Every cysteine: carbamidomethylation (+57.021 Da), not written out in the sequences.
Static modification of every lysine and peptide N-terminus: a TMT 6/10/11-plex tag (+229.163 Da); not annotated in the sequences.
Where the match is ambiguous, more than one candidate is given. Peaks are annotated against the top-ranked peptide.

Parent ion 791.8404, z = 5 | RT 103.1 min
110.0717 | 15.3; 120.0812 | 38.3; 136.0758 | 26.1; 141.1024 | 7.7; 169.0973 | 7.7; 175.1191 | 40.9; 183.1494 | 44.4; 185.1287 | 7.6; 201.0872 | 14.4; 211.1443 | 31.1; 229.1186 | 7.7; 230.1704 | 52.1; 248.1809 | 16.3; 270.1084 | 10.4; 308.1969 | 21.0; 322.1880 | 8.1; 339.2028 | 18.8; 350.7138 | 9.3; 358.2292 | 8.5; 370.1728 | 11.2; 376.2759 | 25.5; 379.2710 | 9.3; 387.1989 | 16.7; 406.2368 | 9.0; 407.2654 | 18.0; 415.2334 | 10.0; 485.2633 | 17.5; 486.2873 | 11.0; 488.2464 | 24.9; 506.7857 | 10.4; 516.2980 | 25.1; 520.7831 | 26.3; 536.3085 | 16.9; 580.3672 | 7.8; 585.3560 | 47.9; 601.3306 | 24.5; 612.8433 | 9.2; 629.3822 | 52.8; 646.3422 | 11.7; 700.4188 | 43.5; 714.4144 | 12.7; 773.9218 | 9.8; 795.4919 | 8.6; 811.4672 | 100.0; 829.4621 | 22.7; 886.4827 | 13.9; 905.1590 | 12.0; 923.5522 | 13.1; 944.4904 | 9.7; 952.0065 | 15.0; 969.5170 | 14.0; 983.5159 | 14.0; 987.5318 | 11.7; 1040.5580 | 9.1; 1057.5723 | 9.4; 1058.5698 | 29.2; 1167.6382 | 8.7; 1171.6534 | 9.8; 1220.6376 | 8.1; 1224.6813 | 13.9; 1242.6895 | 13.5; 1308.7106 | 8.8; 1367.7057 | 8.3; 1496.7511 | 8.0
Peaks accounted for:
175.1191 y1 +R
387.1989 y3 +PD
488.2464 y4 +T
601.3306 y5 +L
714.4144 y6 +L
811.4672 y7 +P
406.2368 y7 2+
983.5159 y9 +GD
1167.6382 y11 +AL
1308.7106 y21 2+
905.1590 y22 3+ +P
358.2292 b1 +Q
516.2980 b3 +TG
629.3822 b4 +I
700.4188 b5 +A
829.4621 b6 +E
886.4827 b7 +G
987.5318 b8 +T
1058.5698 b9 +A
1171.6534 b10 +I
1242.6895 b11 +A
370.1728 y3-NH3
969.5170 b8-H2O
1040.5580 b9-H2O
1224.6813 b11-H2O
141.1024 int(AP-CO)
169.0973 int(AP)
183.1494 int(PL-CO)
185.1287 int(IA)
201.0872 int(AE)
211.1443 int(PL)
229.1186 int(VE)
270.1084 int(GDP)
308.1969 int(PPL)
407.2654 int(PPLV)
536.3085 int(PPLVE)
120.0812 imm. F
136.0758 imm. Y
230.1704 cleaved tag
First choice: QTGIAEGTAIAPPLVEFYLKDDALGDPLLTPDR (99%)
Modifications: only the fixed ones | Molecular formula: C174[13C]8H290N40[15N]2O55 | Share of listed intensity explained: 71% | Observed mass: 3954.166 Da | Residues whose order the peaks leave open: T2-G3, P13-D22, A23-L24, G25-D26, P31-D32

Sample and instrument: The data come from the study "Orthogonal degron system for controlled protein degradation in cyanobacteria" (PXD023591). organism=Synechococcus elongatus PCC 7942 = FACHB-805. Recorded for this sample: strain: PCC 7942; method: TMT labelling, nanoLC-MS/MS Q Exactive HF-X, HCD DDA; mixed conditions: uninduced, 2 h induced, 4 h induced degron system (3 replicates each). The proteins were cleaved with trypsin.